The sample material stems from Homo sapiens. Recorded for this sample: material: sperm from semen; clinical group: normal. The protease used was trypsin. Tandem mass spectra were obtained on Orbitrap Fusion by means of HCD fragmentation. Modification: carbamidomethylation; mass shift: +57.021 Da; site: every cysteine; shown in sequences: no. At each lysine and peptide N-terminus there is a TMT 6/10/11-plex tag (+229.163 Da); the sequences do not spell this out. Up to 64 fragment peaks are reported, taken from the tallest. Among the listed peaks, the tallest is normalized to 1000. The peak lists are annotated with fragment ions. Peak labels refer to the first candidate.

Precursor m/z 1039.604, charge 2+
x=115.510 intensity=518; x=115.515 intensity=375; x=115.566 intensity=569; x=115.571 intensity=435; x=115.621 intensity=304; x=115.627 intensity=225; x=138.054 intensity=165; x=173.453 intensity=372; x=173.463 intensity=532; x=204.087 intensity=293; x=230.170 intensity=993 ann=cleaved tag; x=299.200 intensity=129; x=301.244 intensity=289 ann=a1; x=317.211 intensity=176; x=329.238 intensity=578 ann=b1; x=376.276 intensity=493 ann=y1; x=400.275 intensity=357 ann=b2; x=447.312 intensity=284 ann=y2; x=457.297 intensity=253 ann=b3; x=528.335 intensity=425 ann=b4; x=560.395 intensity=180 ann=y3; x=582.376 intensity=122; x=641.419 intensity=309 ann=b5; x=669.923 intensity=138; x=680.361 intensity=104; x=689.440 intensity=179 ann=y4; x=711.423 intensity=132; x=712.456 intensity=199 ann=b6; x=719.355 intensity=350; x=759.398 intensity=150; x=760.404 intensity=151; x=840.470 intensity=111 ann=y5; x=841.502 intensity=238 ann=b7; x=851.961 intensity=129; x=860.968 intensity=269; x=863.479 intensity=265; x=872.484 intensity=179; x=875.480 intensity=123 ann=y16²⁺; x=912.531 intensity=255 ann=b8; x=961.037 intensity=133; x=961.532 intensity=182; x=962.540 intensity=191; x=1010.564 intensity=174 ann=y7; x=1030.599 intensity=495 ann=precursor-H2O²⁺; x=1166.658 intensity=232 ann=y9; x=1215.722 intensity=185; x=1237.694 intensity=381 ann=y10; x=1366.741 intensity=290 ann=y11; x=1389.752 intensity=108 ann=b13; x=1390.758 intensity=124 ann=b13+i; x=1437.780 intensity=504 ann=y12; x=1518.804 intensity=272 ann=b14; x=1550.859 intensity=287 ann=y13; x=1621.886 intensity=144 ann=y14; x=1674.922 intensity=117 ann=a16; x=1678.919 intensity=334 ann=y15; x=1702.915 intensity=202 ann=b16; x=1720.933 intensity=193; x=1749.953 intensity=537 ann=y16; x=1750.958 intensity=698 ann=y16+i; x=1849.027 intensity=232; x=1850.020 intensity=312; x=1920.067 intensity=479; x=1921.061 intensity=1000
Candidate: VAGALAEAGVGLEEIAK, carrying a sodium ion in place of a proton (+21.982 Da) at an undetermined site
ID confidence: very likely, 90%
From protein: Triokinase/FMN cyclase (TKFC, Q3LXA3); Protein's organism: Homo sapiens